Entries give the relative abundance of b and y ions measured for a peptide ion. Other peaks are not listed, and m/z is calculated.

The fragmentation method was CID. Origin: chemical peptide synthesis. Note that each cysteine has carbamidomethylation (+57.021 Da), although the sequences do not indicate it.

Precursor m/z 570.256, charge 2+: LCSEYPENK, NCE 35
244.129	1	y(4)^2
261.156	5	y(2)
274.122	25	b(2)
325.661	1	y(5)^2
361.154	3	b(3)
390.182	1	y(6)^2
390.198	1	y(3)
433.698	1	y(7)^2
487.251	49	y(4)
490.197	8	b(4)
513.714	15	y(8)^2
650.314	22	y(5)
653.260	16	b(5)
750.313	1	b(6)
779.357	11	y(6)
866.389	100	y(7)
879.355	4	b(7)
993.398	3	b(8)
1026.420	4	y(8)

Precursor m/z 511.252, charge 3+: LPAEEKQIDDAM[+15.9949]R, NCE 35
175.119	1	y(1)
197.099	1	y(3)^2
211.144	6	b(2)
254.613	1	y(4)^2
282.181	2	b(3)
312.126	1	y(5)^2
322.154	1	y(2)
368.668	1	y(6)^2
393.191	9	y(3)
398.714	3	b(7)^2
411.224	2	b(4)
432.698	2	y(7)^2
455.256	6	b(8)^2
496.745	3	y(8)^2
508.218	1	y(4)
540.266	2	b(5)
561.266	12	y(9)^2
570.283	5	b(10)^2
605.801	1	b(11)^2
623.245	17	y(5)
625.788	13	y(10)^2
661.306	100	y(11)^2
668.361	8	b(6)
709.833	74	y(12)^2
736.329	7	y(6)
796.420	3	b(7)
864.388	2	y(7)
909.504	1	b(8)
992.483	1	y(8)
1024.531	1	b(9)
1121.526	1	y(9)

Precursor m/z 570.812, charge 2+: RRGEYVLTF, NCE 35
166.086	7	y(1)
250.140	14	b(4)^2
267.134	30	y(2)
313.210	12	b(2)
331.672	18	b(5)^2
370.231	9	b(3)
380.218	4	y(3)
381.206	58	b(6)^2
437.748	88	b(7)^2
479.286	60	y(4)
488.272	100	b(8)^2
499.274	12	b(4)
642.350	4	y(5)
662.337	4	b(5)
761.405	10	b(6)
771.392	1	y(6)
828.414	3	y(7)
874.489	14	b(7)
975.537	6	b(8)
984.515	2	y(8)

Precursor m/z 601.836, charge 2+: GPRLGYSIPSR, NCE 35
175.119	16	y(1)
241.148	2	b(5)^2
262.151	3	y(2)
280.164	1	y(5)^2
311.183	26	b(3)
359.204	50	y(3)
366.195	1	b(7)^2
390.206	3	y(7)^2
424.267	6	b(4)
471.264	4	b(9)^2
472.288	18	y(4)
481.288	5	b(5)
514.780	7	b(10)^2
524.799	30	y(9)^2
559.320	48	y(5)
573.325	13	y(10)^2
644.352	8	b(6)
722.383	22	y(6)
731.383	18	b(7)
779.405	68	y(7)
844.468	100	b(8)
892.489	71	y(8)
941.520	6	b(9)
1028.552	38	b(10)
1048.590	5	y(9)
1145.643	1	y(10)

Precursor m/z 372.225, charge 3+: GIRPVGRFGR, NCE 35
164.111	1	b(3)^2
171.113	7	b(2)
175.119	8	y(1)
190.108	2	y(3)^2
212.637	1	b(4)^2
232.140	7	y(2)
262.171	1	b(5)^2
268.159	2	y(4)^2
290.682	2	b(6)^2
296.669	4	y(5)^2
327.214	14	b(3)
346.204	6	y(6)^2
368.732	1	b(7)^2
379.209	23	y(3)
394.730	100	y(7)^2
424.267	1	b(4)
470.777	10	b(9)^2
472.780	6	y(8)^2
523.335	7	b(5)
529.323	3	y(9)^2
535.310	1	y(4)
580.357	6	b(6)
592.331	1	y(5)
691.400	1	y(6)
736.458	1	b(7)
788.453	1	y(7)
883.526	1	b(8)
940.548	1	b(9)

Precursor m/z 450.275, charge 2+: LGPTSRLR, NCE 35
171.113	9	b(2)
175.119	35	y(1)
266.172	2	y(4)^2
268.166	2	b(3)
288.203	12	y(2)
306.677	1	b(6)^2
316.696	3	y(5)^2
363.219	3	b(7)^2
365.222	79	y(6)^2
369.213	4	b(4)
393.733	100	y(7)^2
444.304	10	y(3)
456.245	1	b(5)
531.336	10	y(4)
612.346	22	b(6)
632.384	8	y(5)
725.430	34	b(7)
729.437	6	y(6)
786.458	5	y(7)

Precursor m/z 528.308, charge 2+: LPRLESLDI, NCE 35
211.144	1	b(2)
247.129	16	y(2)
305.190	1	b(5)^2
348.706	1	b(6)^2
360.213	1	y(3)
367.245	2	b(3)
405.248	2	b(7)^2
423.240	1	y(7)^2
447.245	2	y(4)
462.761	100	b(8)^2
471.766	8	y(8)^2
480.329	2	b(4)
576.288	1	y(5)
609.372	11	b(5)
689.372	1	y(6)
696.404	6	b(6)
809.488	34	b(7)
845.473	1	y(7)
924.515	20	b(8)
942.525	2	y(8)

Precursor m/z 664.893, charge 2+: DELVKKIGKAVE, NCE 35
245.077	37	b(2)
247.129	4	y(2)
318.166	1	y(3)
357.213	1	b(6)^2
358.161	44	b(3)
413.755	1	b(7)^2
436.782	6	y(8)^2
442.266	1	b(8)^2
446.261	5	y(4)
457.229	14	b(4)
486.316	11	y(9)^2
503.282	18	y(5)
506.314	29	b(9)^2
541.832	16	b(10)^2
542.858	44	y(10)^2
585.324	2	b(5)
591.366	100	b(11)^2
607.379	49	y(11)^2
616.366	17	y(6)
713.419	10	b(6)
744.461	44	y(7)
826.503	18	b(7)
872.556	57	y(8)
883.525	6	b(8)
971.625	21	y(9)
1011.620	10	b(9)
1082.657	6	b(10)
1084.709	4	y(10)
1181.725	2	b(11)
1213.751	1	y(11)

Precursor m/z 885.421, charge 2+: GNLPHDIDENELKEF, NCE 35
285.156	2	b(3)
295.129	2	y(2)
374.193	1	b(7)^2
382.208	1	b(4)
423.224	15	y(3)
496.228	1	b(9)^2
512.235	1	y(8)^2
519.267	4	b(5)
536.308	11	y(4)
553.249	2	b(10)^2
617.770	7	b(11)^2
626.291	1	y(10)^2
634.294	9	b(6)
665.350	5	y(5)
674.312	7	b(12)^2
694.820	11	y(11)^2
738.360	12	b(13)^2
743.346	92	y(12)^2
747.378	18	b(7)
779.393	11	y(6)
799.888	15	y(13)^2
802.881	100	b(14)^2
856.910	3	y(14)^2
862.405	33	b(8)
908.436	17	y(7)
991.448	11	b(9)
1023.463	17	y(8)
1105.491	8	b(10)
1136.547	11	y(9)
1234.533	29	b(11)
1251.574	11	y(10)
1347.618	60	b(12)
1388.633	4	y(11)
1475.713	7	b(13)
1485.686	17	y(12)
1598.770	1	y(13)

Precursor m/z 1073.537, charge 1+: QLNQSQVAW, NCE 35
356.193	5	b(3)
375.203	1	y(3)
484.251	7	b(4)
503.261	3	y(4)
571.283	10	b(5)
590.293	3	y(5)
699.342	17	b(6)
718.352	7	y(6)
798.410	73	b(7)
832.395	14	y(7)
869.448	100	b(8)
945.479	2	y(8)